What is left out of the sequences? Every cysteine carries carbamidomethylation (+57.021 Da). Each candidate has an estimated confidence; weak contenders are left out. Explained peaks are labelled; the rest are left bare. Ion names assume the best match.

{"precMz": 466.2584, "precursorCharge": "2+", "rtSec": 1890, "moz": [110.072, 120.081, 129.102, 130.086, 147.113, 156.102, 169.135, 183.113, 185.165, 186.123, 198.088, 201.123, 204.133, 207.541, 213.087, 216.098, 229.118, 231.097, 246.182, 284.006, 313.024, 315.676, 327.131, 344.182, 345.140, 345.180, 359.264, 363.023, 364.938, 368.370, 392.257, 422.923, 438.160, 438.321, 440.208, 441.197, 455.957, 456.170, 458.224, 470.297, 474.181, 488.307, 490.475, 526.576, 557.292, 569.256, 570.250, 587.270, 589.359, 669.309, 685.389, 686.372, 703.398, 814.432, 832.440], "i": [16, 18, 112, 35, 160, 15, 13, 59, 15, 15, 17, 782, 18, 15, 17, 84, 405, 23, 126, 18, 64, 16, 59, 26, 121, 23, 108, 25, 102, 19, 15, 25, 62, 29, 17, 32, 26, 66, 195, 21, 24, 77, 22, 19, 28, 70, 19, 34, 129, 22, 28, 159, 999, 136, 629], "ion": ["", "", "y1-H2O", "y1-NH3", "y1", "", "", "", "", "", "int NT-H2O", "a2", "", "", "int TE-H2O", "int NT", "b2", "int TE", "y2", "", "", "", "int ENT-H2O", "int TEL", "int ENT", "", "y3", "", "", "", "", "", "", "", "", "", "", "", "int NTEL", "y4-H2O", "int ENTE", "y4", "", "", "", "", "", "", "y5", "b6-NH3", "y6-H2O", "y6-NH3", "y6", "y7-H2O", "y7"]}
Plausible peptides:
1. VENTELVK, 99%
PTMs: none
Chemical formula: C40H70N10O15
Calculated mass: 930.5022 Da
Explained intensity: 83%
Source protein: DNA-directed RNA polymerase III subunit RPC5 (POLR3E, Q9NVU0)
Position in protein: 233-240

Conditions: Organism of origin: Homo sapiens. The technique used to fragment the peptides was HCD.